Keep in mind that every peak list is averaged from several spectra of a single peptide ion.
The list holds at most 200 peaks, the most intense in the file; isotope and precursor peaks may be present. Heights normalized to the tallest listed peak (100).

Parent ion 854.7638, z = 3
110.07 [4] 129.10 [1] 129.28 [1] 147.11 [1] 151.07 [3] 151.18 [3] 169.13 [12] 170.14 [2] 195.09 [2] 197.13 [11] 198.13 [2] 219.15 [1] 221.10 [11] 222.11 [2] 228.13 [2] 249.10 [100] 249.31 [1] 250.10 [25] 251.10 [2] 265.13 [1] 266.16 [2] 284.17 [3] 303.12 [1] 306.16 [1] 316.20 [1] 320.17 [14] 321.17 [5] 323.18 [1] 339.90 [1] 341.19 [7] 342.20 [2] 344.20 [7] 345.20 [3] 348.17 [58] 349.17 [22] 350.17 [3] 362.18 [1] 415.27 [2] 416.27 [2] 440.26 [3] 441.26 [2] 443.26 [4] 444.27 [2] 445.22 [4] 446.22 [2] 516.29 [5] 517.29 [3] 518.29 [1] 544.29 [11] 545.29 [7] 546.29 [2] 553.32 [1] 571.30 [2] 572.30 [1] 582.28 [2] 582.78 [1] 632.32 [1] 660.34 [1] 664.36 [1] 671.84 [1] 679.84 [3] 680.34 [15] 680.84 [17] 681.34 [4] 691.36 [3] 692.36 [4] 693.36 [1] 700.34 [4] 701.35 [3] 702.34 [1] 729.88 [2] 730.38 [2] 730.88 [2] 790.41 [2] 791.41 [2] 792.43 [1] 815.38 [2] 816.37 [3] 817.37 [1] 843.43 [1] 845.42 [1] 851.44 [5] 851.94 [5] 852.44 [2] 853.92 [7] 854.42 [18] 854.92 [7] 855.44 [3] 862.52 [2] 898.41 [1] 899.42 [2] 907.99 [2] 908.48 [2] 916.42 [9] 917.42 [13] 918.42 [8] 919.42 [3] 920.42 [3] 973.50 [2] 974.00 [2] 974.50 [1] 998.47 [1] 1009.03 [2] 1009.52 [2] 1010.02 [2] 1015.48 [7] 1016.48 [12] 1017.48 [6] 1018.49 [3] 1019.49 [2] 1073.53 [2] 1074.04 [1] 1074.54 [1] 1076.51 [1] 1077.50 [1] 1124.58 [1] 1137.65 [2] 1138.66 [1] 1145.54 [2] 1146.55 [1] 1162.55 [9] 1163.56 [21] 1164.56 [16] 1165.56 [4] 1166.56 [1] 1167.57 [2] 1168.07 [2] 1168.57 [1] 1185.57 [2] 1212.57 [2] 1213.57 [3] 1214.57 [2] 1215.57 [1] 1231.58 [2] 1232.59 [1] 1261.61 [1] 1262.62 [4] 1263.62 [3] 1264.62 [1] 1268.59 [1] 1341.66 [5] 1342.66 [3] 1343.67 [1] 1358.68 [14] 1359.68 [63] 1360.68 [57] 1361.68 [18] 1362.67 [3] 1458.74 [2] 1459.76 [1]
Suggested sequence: IN(+0.98)STEAMLPDSQHGFAPVIHGIAR
Reliability: 90%
Mods: deamidation on N2; Elemental formula: C112H176N32O35S; Theoretical neutral mass: 2561.2697 Da; Bond coverage: 11 of 23; Residues the ladder does not order: I1-N2, S3-T4, P9-H13, G14-F15, V18-I19, H20-R24
Peaks accounted for:
110.07,imm. H
553.32,y5
815.38,b15^2+
851.44,y16^2+
851.94,y16^2+ isotope
852.44,y16^2+ 2nd isotope
862.52,y8
899.42,b17^2+
907.99,y17^2+
908.48,y17^2+ isotope
973.50,y18^2+
974.00,y18^2+ isotope
974.50,y18^2+ 2nd isotope
1009.03,y19^2+
1009.52,y19^2+ isotope
1010.02,y19^2+ 2nd isotope
1073.53,y20^2+
1074.04,y20^2+ isotope
1074.54,y20^2+ 2nd isotope
1137.65,y11
1138.66,y11 isotope
1167.57,y22^2+
1168.07,y22^2+ isotope
1168.57,y22^2+ 2nd isotope
1185.57,b23-H2O^2+

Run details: Organism of origin: Escherichia coli. The data were collected using HCD fragmentation.